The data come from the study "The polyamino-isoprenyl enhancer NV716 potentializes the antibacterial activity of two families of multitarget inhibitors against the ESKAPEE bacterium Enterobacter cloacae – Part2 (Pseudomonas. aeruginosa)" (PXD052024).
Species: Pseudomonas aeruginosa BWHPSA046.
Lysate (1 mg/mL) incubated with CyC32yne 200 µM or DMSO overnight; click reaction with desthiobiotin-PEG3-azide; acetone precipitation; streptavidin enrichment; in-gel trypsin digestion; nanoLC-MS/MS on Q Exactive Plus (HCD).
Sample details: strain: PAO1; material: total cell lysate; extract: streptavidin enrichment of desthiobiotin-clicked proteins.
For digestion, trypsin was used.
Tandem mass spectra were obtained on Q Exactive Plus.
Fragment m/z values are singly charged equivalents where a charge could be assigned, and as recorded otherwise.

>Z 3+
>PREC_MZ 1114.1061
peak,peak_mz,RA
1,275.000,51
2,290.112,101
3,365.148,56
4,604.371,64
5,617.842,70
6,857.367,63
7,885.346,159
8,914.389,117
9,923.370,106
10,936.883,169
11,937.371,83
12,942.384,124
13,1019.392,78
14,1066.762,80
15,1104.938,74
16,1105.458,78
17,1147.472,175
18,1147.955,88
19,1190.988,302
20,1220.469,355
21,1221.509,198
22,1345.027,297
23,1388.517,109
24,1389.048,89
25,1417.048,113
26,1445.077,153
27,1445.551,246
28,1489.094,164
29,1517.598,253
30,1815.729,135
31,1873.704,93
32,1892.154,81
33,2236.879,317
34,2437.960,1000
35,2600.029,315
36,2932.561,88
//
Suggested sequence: GSYGSGGSSYGSGGGSYGS[Formyl]GGGGGGHGSYGSGSSSGGYR
Match confidence: 0.10
Other contenders: GSYGSGGSSYGSGGGSYGSGGGGGGHGSYGSGS[Formyl]SSGGYR (confidence 0.05); GSYGSGGSSYGSGGGSYGSGGGGGGHGSYGSGSS[Formyl]SGGYR (confidence 0.05); GSYGSGGSSYGSGGGSYGSGGGGGGHGSYGSGSSS[Formyl]GGYR (confidence 0.05); other (confidence 0.75)
The fragments leave the site open.
Ions assigned (best match): y29 (2437.960), y26 (2236.879), y28++ (1190.988), y13 (1221.509), y27++ (1147.472), y22++ (936.883), b10-H2O (885.346), y34++ (1445.077), y21 (1815.729), y10 (914.389), b3-H2O (290.112), y9 (857.367), b4 (365.148)